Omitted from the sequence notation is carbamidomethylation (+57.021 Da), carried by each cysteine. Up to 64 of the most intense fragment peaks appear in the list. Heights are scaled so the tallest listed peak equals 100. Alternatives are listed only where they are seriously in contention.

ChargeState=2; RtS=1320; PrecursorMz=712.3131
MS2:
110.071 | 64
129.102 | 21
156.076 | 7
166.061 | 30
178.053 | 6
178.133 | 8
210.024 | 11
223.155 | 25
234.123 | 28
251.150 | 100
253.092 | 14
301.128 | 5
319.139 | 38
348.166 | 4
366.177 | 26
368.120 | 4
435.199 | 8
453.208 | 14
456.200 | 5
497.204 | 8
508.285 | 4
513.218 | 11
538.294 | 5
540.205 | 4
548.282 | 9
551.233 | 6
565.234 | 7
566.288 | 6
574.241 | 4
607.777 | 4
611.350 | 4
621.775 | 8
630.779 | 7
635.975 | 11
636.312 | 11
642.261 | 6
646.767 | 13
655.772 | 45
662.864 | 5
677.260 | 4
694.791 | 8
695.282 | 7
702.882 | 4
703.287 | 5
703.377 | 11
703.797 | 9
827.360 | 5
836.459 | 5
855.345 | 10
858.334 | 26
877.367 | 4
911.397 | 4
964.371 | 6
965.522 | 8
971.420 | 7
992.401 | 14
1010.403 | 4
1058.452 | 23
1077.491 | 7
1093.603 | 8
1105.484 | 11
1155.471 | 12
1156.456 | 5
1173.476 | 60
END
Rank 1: LHDSISEEGHHY, 0.99
Mods: none | Mass error: -3.3 ppm | Backbone bonds with an ion: 10 of 11 | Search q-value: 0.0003 | Species: Homo sapiens | Termini: one end was not made by the enzyme | Residues the ladder does not order: S6-E7
Identified fragments:
H immonium: 110.071
a(2): 223.155
b(2): 251.150
internal HD: 253.092
y(2)-H2O: 301.128
y(2): 319.139
b(3)-H2O: 348.166
b(3): 366.177
b(4)-H2O: 435.199
b(4): 453.208
y(3): 456.200
y(4): 513.218
a(5): 538.294
b(5)-H2O: 548.282
b(5): 566.288
b(11) 2+: 621.775
y(5): 642.261
y(11)-H2O 2+: 646.767
y(11) 2+: 655.772
parent-NH3 2+: 703.797
y(7): 858.334
y(8): 971.420
y(9): 1058.452
a(10): 1077.491
b(10): 1105.484
y(10)-H2O: 1155.471
y(10): 1173.476

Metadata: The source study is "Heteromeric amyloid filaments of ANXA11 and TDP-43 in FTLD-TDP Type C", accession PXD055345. This sample is of Homo sapiens origin. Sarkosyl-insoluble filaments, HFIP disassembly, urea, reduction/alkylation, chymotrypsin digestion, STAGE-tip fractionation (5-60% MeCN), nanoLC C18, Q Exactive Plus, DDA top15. The sample: material: prefrontal cortex, sarkosyl-insoluble filament extract; clinical group: FTLD-TDP type C; extract: sarkosyl-insoluble, chymotrypsin digest; fraction: 1. Protein digestion was performed with chymotrypsin. Peptides were fragmented with HCD and the spectra were recorded on Q Exactive Plus.